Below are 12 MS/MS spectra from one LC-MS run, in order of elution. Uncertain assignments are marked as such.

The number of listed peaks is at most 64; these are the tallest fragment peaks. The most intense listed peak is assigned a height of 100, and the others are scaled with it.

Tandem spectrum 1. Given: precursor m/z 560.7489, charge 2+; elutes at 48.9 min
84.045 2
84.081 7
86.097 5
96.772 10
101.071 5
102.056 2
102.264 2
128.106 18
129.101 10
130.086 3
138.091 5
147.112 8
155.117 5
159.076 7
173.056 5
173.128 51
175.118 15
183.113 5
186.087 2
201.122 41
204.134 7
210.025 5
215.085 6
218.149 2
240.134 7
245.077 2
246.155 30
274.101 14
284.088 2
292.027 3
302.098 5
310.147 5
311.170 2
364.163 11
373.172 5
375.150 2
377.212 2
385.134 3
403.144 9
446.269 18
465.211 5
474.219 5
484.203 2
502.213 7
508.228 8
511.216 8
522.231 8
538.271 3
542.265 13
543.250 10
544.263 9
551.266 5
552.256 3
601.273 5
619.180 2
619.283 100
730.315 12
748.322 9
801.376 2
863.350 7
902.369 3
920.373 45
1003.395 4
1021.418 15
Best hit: no peptide assigned

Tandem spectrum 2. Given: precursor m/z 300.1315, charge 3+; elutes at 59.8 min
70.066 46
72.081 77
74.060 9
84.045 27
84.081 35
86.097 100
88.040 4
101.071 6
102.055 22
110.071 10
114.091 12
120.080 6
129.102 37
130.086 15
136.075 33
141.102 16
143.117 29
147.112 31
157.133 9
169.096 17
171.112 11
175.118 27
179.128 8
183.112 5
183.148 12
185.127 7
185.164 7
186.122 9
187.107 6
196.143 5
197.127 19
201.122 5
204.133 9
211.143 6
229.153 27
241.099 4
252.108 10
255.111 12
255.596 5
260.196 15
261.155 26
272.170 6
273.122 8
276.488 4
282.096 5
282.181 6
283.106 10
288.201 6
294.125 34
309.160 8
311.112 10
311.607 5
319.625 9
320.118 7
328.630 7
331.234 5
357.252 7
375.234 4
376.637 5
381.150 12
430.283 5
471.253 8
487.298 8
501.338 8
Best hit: EIEEVGGK and a calcium ion in place of two protons (+37.947 Da), position not fixed by the fragments
Certainty: fairly high
Matched peaks: 72.081 V immonium, 74.060 y1(2+), 84.045 E-H2O immonium, 84.081 K-NH3 immonium, 86.097 L/I immonium, 102.055 a1, 129.102 y1-H2O, 130.086 y1-NH3, 147.112 y1, 186.122 y2-H2O, 187.107 y2-NH3, 204.133 y2, 255.596 y5-NH3(2+), 261.155 y3, 294.125 precursor-H2O(3+), 319.625 y6-H2O(2+), 320.118 y6-NH3(2+), 328.630 y6(2+)

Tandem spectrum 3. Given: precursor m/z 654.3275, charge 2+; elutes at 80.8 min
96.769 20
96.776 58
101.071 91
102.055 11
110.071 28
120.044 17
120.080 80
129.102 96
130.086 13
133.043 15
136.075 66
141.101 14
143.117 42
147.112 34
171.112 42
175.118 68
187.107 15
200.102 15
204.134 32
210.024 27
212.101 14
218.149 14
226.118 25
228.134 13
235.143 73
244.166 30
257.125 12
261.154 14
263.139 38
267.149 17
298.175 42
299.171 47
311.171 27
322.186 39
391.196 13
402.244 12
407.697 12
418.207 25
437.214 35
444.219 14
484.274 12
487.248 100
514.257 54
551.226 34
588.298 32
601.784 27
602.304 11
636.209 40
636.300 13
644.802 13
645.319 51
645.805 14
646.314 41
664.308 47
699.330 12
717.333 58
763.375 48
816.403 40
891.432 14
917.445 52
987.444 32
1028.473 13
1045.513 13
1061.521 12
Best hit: YVQTVETPE[Carbamidomethyl]GK
Certainty: medium
Matched peaks: 101.071 Q immonium, 102.055 E immonium, 129.102 y1-H2O, 130.086 y1-NH3, 136.075 Y immonium, 147.112 y1, 187.107 y2-NH3, 204.134 y2, 235.143 a2, 263.139 b2, 391.196 b3, 487.248 y4, 514.257 y9-H2O(2+), 588.298 y5, 645.319 precursor-H2O(2+), 645.805 precursor-NH3(2+), 699.330 y6-H2O, 717.333 y6, 816.403 y7, 917.445 y8, 1028.473 y9-NH3, 1045.513 y9

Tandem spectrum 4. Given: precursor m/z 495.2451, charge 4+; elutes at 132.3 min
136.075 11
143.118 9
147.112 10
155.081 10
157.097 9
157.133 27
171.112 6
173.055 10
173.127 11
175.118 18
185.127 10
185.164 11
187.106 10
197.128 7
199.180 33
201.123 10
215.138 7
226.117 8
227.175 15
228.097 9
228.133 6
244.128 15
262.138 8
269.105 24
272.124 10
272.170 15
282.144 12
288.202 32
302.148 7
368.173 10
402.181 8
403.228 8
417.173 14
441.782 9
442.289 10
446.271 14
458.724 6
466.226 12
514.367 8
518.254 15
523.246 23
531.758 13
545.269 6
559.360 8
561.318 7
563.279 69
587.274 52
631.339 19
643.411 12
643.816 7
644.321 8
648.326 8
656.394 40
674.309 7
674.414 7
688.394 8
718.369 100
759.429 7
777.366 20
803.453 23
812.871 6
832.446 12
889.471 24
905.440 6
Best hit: MHVNPSHLEQLQPGFDK via the M+1 peak
Certainty: fairly high
Modified residues: none
Cleavages seen: 11 of 16
Matched peaks: 147.112 y1, 244.128 y2-H2O, 262.138 y2, 269.105 b2, 282.144 y5(2+), 302.148 int PGF, 368.173 b3, 402.181 b7(2+), 417.173 int PGFD, 458.724 b8(2+), 466.226 y4, 523.246 b9(2+), 545.269 y5-H2O, 563.279 y5, 587.274 b10(2+), 643.816 b11(2+), 644.321 b11(2+) isotope, 674.309 y6-NH3

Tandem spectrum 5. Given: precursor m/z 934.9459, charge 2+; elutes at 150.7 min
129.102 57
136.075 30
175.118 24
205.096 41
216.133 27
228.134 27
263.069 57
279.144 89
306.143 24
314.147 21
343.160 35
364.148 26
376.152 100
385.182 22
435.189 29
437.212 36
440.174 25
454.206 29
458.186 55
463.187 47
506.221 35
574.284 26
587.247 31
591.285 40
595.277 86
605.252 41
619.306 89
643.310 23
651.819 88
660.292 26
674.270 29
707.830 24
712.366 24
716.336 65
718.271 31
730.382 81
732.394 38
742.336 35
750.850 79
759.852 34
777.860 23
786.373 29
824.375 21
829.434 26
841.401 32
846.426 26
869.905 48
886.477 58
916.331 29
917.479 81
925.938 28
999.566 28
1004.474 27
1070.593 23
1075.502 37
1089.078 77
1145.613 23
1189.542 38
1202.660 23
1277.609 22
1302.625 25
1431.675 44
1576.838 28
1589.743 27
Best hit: M[Oxidation]DLSKPSTQANLESAFGG
Certainty: fairly high
Modified residues: oxidation on M1
Cleavages seen: 11 of 17
Matched peaks: 263.069 b2, 306.143 int SAF, 314.147 int QAN, 376.152 b3, 435.189 a4, 463.187 b4, 591.285 b5, 595.277 b11(2+), 643.310 b12-NH3(2+), 651.819 b12(2+), 707.830 b13-NH3(2+), 716.336 b13(2+), 750.850 b14-H2O(2+), 759.852 b14(2+), 786.373 b15-H2O(2+), 925.938 precursor-H2O(2+), 1004.474 b9, 1075.502 b10, 1189.542 b11, 1302.625 b12, 1431.675 b13, 1589.743 b15

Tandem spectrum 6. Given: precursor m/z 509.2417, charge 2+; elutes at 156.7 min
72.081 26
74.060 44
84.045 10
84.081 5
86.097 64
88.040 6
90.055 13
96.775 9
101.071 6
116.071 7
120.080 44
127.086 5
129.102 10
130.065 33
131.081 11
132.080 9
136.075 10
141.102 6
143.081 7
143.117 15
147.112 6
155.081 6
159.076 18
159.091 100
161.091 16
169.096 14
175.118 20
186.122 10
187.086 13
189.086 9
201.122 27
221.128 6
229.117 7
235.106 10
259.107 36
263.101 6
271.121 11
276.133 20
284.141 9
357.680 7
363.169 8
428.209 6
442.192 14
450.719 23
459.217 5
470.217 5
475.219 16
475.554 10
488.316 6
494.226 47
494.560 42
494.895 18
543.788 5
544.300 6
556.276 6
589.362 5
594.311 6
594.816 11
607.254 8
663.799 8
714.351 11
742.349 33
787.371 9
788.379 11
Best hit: TGDK[Carbamidomethyl]PWWA
Certainty: very low
Alternative assignments: [Carbamidomethyl]-TGDKPWWA (very low); TGD[Carbamidomethyl]KPWWA (very low)
Matched peaks (first sequence): 74.060 a1, 88.040 D immonium, 90.055 y1, 131.081 a2, 159.076 b2, 159.091 W immonium, 276.133 y2, 363.169 b6-NH3(2+), 442.192 b4-NH3, 459.217 b4, 470.217 int PWW, 556.276 b5, 714.351 a6, 742.349 b6

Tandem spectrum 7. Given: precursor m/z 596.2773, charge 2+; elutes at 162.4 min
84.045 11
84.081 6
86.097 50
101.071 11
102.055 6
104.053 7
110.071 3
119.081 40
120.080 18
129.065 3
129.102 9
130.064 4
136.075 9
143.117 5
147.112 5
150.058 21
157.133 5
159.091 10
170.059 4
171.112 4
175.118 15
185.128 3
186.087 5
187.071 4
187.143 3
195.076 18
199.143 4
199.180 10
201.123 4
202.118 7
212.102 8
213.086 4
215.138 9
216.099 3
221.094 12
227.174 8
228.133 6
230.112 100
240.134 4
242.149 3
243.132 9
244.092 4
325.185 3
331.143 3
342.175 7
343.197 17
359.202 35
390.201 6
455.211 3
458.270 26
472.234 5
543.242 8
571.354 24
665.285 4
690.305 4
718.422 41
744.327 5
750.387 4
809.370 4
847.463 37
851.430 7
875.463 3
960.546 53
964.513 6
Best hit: ADGFNPAAVQAM
Certainty: low
Matched peaks: 84.045 Q-NH3 immonium, 101.071 Q immonium, 104.053 M immonium, 120.080 F immonium, 150.058 y1, 187.071 b2, 216.099 a3, 221.094 y2, 244.092 b3, 331.143 y3-H2O, 744.327 b8

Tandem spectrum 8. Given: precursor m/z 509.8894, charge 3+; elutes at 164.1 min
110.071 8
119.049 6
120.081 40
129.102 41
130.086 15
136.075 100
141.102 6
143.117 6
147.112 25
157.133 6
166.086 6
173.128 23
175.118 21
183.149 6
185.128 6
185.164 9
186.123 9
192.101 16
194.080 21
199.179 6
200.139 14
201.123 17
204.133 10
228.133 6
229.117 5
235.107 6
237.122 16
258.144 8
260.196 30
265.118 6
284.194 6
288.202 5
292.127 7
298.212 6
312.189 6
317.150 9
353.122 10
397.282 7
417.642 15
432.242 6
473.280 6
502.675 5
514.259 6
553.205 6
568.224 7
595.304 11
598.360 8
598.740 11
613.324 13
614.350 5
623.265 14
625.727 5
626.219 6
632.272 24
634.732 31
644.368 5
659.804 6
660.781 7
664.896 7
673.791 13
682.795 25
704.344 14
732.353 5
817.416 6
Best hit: YTSSLDEVYGDLK + a calcium ion in place of two protons (+37.947 Da) (site open)
Certainty: fairly high
Matched peaks: 129.102 y1-H2O, 130.086 y1-NH3, 136.075 Y immonium, 147.112 y1, 237.122 a2, 260.196 y2, 265.118 b2, 432.242 y4, 595.304 y5, 623.265 y11-H2O(2+), 632.272 y11(2+), 673.791 y12-H2O(2+), 682.795 y12(2+)

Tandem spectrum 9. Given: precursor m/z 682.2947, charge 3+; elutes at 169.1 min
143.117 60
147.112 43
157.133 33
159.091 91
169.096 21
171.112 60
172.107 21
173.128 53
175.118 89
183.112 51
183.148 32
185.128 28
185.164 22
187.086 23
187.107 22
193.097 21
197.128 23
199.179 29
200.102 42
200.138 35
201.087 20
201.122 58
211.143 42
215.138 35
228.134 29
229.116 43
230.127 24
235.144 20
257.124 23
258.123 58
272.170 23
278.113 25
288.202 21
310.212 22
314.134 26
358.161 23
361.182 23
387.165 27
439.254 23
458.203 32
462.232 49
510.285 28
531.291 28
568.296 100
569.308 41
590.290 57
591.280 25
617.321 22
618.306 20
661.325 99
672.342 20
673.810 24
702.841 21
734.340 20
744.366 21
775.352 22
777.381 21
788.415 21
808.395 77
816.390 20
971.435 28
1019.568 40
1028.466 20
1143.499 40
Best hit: AWEAPTDMN[Deamidated]GYFAQTGER
Certainty: fairly high
Modified residues: deamidation on N9
Cleavages seen: 11 of 17
Matched peaks: 159.091 W immonium, 175.118 y1, 230.127 a2, 258.123 b2, 314.134 int PTD, 361.182 y3, 387.165 b3, 458.203 b4, 462.232 y4, 590.290 y5, 661.325 y6, 808.395 y7, 1028.466 y9, 1143.499 y10

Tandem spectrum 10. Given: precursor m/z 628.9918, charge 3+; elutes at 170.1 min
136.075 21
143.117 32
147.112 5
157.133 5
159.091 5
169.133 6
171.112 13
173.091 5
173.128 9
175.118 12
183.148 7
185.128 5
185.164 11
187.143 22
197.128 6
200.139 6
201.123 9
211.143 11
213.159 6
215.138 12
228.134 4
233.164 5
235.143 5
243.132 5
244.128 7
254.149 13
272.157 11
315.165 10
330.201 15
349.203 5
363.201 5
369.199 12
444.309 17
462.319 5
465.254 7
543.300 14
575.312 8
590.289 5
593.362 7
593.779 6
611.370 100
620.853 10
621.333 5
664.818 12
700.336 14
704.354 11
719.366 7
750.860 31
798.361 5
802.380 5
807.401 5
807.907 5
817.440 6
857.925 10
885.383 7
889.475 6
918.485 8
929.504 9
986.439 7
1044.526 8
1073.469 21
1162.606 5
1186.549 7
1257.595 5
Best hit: GITITAAAISTSWQDH[Carbamidomethyl]R
Certainty: medium
Matched peaks: 143.117 a2, 159.091 W immonium, 171.112 b2, 175.118 y1, 244.128 int TAA, 254.149 b3-H2O, 272.157 b3, 315.165 int TAAA, 369.199 y2, 593.779 y9(2+), 664.818 y11(2+), 700.336 y12(2+), 750.860 y13(2+), 798.361 y5, 807.401 y14(2+), 807.907 y14(2+) isotope, 857.925 y15(2+), 986.439 y7, 1073.469 y8, 1186.549 y9, 1257.595 y10

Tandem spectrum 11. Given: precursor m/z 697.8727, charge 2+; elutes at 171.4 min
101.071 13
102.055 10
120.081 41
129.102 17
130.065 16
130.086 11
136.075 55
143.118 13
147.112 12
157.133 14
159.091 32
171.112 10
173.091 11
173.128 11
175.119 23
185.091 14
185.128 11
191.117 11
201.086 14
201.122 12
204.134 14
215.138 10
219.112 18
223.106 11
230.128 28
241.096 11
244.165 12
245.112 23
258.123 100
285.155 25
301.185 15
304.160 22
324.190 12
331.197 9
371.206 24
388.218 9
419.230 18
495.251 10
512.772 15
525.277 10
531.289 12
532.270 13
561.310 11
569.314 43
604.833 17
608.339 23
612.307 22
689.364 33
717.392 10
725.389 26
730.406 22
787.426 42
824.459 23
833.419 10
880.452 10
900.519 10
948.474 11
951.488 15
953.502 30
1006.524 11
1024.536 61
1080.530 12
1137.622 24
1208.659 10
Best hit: WAIAEVLSH[Carbamidomethyl]SPK
Certainty: medium
Matched peaks: 102.055 E immonium, 129.102 y1-H2O, 130.086 y1-NH3, 147.112 y1, 157.133 int AI-CO, 159.091 W immonium, 173.091 int AE-CO, 173.128 int LS-CO, 185.091 int SP, 185.128 int AI, 201.086 int AE, 201.122 int LS, 230.128 a2, 244.165 y2, 258.123 b2, 331.197 y3, 371.206 b3, 512.772 y9(2+), 525.277 y4, 569.314 y10(2+), 604.833 y11(2+), 612.307 y5, 689.364 precursor-NH3(2+), 725.389 y6, 824.459 y7, 953.502 y8, 1006.524 y9-H2O, 1024.536 y9, 1137.622 y10, 1208.659 y11

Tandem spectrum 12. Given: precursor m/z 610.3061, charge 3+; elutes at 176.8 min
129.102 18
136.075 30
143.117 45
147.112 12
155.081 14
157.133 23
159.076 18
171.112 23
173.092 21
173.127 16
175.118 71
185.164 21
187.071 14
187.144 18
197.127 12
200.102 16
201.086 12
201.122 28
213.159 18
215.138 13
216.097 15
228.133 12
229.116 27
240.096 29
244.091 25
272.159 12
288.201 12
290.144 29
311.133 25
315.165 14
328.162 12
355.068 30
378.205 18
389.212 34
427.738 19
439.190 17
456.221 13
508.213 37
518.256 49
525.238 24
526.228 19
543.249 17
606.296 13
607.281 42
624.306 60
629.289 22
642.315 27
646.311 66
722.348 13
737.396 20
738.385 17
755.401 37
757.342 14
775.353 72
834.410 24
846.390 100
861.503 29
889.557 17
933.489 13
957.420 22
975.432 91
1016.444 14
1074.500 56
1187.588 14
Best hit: no peptide assigned

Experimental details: Conditions of this sample: organism: Synechococcus; treatment: cyanophage infection. enzyme=trypsin. The instrument was Q Exactive, and the fragmentation method was HCD.